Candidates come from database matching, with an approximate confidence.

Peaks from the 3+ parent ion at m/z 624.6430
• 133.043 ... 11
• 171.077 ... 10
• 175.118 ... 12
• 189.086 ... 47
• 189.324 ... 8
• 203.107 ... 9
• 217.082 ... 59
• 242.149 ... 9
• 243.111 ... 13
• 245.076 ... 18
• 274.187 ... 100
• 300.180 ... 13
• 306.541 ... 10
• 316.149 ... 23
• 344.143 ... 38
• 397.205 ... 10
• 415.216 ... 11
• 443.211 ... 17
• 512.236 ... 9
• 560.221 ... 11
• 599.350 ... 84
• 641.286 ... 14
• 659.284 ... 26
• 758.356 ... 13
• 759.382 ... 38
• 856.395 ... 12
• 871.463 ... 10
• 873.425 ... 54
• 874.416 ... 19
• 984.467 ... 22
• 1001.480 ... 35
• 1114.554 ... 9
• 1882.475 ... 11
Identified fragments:
y1+: 175.12
y2+: 274.19
y5+: 599.35
y5++: 300.18
y6+: 759.38
y7+: 873.43
y8+: 1001.48
y9+: 1114.55
b2+: 217.08
b3+: 316.15
b4+: 415.22
b6+: 659.28
b7+: 758.36
y7-NH3+: 856.40
y8-NH3+: 984.47
b4-H2O+: 397.21
b5-H2O+: 512.24
b6-H2O+: 641.29
a2+: 189.09
IQ internal: 242.15
DE internal: 245.08
VDE internal: 344.14
EVVD internal: 443.21
immonium C(cam): 133.04
Putative peptide: SEVVDEVIQNC[Carbamidomethyl]PIDVR
Est. probability: 99%
Modifications: carbamidomethylation on C11 | Chemical formula: C78H130N22O29S | Calculated monoisotopic mass: 1870.9095 Da | Error: -1.2 ppm | Explained intensity: 87% | Bond coverage: 11 of 15 | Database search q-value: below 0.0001 | Source protein: Actin-related protein 3 (ACTR3, P61158) | Protein's organism: Homo sapiens | Observed mass: 1870.907 Da | Cleavage: one end was not made by the enzyme | Order not shown by the fragments: S1-E2, D5-E6, P12-D14

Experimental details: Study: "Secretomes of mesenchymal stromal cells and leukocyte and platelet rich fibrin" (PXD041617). Species: Homo sapiens. Recorded for this sample: material: L-PRF conditioned medium; extract: conditioned medium, 3 kDa ultrafiltration. The protease here was trypsin. MS2 spectra: HCD, acquired on LTQ Orbitrap Elite.